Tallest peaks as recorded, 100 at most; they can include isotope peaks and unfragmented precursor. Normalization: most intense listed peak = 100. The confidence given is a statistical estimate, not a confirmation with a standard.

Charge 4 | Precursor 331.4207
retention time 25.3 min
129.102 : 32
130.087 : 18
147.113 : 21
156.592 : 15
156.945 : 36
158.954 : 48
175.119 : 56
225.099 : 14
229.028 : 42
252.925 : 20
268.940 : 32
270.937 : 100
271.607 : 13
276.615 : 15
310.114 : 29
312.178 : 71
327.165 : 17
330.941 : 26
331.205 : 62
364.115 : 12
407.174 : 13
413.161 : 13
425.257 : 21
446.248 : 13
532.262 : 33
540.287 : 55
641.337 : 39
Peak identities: 312.178 is y2+, 175.119 is y1+, 540.287 is y4+, 641.337 is y5+, 532.262 is y9++, 310.114 is internal GDH, 425.257 is y3+, 327.165 is parent-NH3++++, 276.615 is b5-NH3++, 156.592 is y2++, 446.248 is y7++
Proposed peptide: KMGDHLTN(deam)LHR (prob. 99%)
PTMs: deamidation on N8 | Calculated monoisotopic mass: 1321.6561 Da | Precursor error: -1.8 ppm | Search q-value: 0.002 | Protein: Ferritin light chain (FTL, P02792) | Location: 144-154 | Species: Homo sapiens

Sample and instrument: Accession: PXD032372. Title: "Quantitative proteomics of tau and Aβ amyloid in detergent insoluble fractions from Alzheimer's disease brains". This one is from Homo sapiens. Recorded for this sample: material: frontal cortex; clinical group: Alzheimer's disease. The proteins were cleaved with trypsin. Recorded with HCD fragmentation (instrument: Orbitrap Eclipse).